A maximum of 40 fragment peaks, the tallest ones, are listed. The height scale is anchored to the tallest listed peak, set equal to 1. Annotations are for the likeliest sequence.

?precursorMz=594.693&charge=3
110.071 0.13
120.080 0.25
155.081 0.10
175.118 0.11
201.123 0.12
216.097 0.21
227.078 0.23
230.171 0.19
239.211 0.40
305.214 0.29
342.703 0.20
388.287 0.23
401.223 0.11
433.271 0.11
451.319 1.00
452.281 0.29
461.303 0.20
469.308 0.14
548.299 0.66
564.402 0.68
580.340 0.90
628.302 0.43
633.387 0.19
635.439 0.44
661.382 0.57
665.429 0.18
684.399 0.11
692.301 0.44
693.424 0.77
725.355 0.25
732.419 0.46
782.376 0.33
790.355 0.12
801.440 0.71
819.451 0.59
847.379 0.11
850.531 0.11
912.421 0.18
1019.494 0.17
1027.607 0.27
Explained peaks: 451.319 y_1+, 801.440 b_5-H2O+, 564.402 y_2+, 548.299 b_2+, 819.451 b_5+, 661.382 b_3+, 732.419 b_4+, 635.439 y_3+, 305.214 cleaved tag, 216.097 int. SQ, 633.387 a_3+, 201.123 int. SI, 433.271 b_1+, 850.531 y_5+
Plausible peptides:
1) [TMTpro]-QDIASISQALK[TMTpro] (0.99)
Formula: C66[13C]14H138N16[15N]4O24
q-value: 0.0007
Measured neutral mass: 1781.057 Da
Order not shown by the fragments: S7-Q8

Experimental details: For digestion, trypsin was used. Acquisition was done on Orbitrap Exploris 480. Peaks come from MaxQuant's processed lists, in which most multiply charged fragments are given as 1+.